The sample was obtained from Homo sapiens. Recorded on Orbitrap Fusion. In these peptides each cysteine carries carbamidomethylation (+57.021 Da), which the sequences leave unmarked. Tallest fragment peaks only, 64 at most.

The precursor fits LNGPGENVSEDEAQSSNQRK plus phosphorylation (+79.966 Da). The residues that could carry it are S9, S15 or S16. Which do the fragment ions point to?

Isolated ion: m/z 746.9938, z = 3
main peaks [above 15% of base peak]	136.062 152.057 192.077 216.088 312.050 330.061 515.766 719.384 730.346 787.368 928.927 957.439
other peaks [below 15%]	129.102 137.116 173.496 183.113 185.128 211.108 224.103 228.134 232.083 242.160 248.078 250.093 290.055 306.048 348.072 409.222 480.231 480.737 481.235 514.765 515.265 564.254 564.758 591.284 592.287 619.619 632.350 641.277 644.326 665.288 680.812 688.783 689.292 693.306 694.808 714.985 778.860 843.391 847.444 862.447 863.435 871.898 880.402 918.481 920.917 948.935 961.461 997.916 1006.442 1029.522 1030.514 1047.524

The modified residue is S9: LNGPGENVS[+79.9663]EDEAQSSNQRK. The ions y6 at 719.384, y7 at 847.444 and y8 at 918.481 fit S9 and not S15. Ion(s) y6 at 719.384, y7 at 847.444 and y8 at 918.481: match for S9, no match for S16.

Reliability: 99%
Ions assigned:
y6 719.384
y13-H3PO4^2+ 730.346
y17-H3PO4^2+ 928.927
y14-H3PO4^2+ 787.368
y18-H3PO4^2+ 957.439
y16-H3PO4^2+ 880.402
b2 228.134
y7 847.444
y12-H3PO4^2+ 680.812
y9-H2O^2+ 515.265
y8 918.481
y9 1047.524
y5 632.350
y9-H2O 1029.522
y1-H2O 129.102
b2-NH3 211.108
b7-NH3 665.288